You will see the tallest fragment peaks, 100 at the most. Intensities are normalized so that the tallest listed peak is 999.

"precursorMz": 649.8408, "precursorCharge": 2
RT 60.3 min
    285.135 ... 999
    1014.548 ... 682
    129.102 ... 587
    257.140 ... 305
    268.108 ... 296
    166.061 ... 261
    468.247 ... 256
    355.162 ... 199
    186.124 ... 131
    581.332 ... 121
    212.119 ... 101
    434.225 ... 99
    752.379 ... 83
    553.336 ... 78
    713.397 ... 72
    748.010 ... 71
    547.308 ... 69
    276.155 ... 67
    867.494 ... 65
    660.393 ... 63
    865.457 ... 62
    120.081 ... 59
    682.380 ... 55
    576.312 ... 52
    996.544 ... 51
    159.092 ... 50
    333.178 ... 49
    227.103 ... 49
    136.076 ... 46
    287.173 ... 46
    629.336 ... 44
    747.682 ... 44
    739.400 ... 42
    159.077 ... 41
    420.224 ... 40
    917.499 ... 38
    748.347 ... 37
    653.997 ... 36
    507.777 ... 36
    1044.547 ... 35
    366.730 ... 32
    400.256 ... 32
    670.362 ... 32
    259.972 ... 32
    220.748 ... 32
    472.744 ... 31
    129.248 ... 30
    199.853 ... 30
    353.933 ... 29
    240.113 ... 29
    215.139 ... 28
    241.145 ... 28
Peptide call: FHPEQLITGKE 0.99
Molecular formula: C59H91N15O18
Calculated mass: 1297.6667 Da
Matched intensity: 62%
Bond coverage: 8 of 10
Measured neutral mass: 1297.667 Da
Cleavage: one end was not made by the enzyme
Order taken from the database: F1-H2, E4-Q5
Explained peaks: F immonium = 120.08, int. TG = 159.08, int. GK = 186.12, int. IT = 215.14, int. PE = 227.10, a2 = 257.14, y2 = 276.16, b2 = 285.14, int. TGK = 287.17, y3 = 333.18, int. PEQ = 355.16, int. ITGK = 400.26, y4 = 434.23, int. PEQL = 468.25, y9(2+) = 507.78, y5 = 547.31, b10(2+) = 576.31, int. PEQLI = 581.33, y6 = 660.39, int. PEQLIT = 682.38, b6 = 752.38, b7 = 865.46, y8 = 917.50, y9-18 = 996.54, y9 = 1014.55

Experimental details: The sample was sourced from Trichoplusia ni. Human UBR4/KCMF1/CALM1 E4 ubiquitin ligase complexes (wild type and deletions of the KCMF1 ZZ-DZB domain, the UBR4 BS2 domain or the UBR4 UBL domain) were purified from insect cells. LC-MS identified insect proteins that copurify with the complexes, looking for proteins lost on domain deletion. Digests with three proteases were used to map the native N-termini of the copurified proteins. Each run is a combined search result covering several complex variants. Conditions of this sample: strain: High Five cells; material: purified recombinant human UBR4/KCMF1/CALM1 complex with copurified insect proteins; extract: HisTrap affinity and size-exclusion purification. The digest was prepared with Asp-N. Spectra were acquired by HCD fragmentation; the instrument was Orbitrap Exploris 480.